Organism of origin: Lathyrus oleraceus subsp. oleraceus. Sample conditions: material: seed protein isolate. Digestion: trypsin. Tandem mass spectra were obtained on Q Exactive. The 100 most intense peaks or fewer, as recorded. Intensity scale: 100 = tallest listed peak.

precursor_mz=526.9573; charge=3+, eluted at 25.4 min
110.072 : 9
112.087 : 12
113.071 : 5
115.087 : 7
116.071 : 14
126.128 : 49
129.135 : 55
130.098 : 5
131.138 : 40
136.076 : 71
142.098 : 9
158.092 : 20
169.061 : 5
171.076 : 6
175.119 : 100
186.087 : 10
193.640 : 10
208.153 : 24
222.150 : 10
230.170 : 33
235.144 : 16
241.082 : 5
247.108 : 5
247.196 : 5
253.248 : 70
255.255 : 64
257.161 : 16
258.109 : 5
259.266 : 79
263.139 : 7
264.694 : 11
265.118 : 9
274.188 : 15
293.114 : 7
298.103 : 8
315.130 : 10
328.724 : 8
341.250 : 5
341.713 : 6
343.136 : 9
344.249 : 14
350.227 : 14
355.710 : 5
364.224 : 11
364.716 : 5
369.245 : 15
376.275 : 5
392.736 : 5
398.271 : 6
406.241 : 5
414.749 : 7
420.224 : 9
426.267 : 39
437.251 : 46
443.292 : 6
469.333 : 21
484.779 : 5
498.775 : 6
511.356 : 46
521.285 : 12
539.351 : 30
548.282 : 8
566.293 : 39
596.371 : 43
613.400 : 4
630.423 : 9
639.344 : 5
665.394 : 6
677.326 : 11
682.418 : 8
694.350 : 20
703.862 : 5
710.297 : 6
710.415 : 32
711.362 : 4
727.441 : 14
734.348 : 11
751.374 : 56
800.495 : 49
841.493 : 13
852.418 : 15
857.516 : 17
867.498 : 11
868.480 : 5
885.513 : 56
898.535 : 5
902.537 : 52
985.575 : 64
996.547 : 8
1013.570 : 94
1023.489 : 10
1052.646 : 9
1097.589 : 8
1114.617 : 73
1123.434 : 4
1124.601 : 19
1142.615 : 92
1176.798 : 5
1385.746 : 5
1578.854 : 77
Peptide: [+229.1629]-RGIGNTGQEYVR
How sure: 99%
Alternative assignments: none
Calculated monoisotopic mass: 1577.8477 Da; Precursor error: +1.5 ppm; Observed mass: 1577.850 Da; Residues whose order the peaks leave open: none
Peaks accounted for:
- 175.119: y1
- 274.188: y2
- 437.251: y3
- 566.293: y4
- 694.350: y5
- 751.374: y6
- 852.418: y7
- 1023.489: y9
- 193.640: b1(2+)
- 443.292: b2
- 222.150: b2(2+)
- 613.400: b4
- 727.441: b5
- 364.224: b5(2+)
- 414.749: b6(2+)
- 885.513: b7
- 1013.570: b8
- 1142.615: b9
- 158.092: y1-NH3
- 257.161: y2-NH3
- 420.224: y3-NH3
- 548.282: y4-H2O
- 677.326: y5-NH3
- 734.348: y6-NH3
- 426.267: b2-NH3
- 539.351: b3-NH3
- 596.371: b4-NH3
- 710.415: b5-NH3
- 355.710: b5-NH3(2+)
- 867.498: b7-H2O
- 868.480: b7-NH3
- 996.547: b8-NH3
- 498.775: b8-NH3(2+)
- 1124.601: b9-H2O
- 857.516: a7
- 985.575: a8
- 1114.617: a9
- 521.285: precursor-NH3(3+)
- 1578.854: precursor
- 186.087: internal GQ
- 235.144: internal YV-CO
- 258.109: internal QE
- 263.139: internal YV
- 265.118: internal EY-CO
- 293.114: internal EY
- 315.130: internal GQE
- 112.087: Imm-R-NH3
- 136.076: Imm-Y
- 230.170: intact tag
- 126.128: tag reporter
- 129.135: tag reporter
- 131.138: tag reporter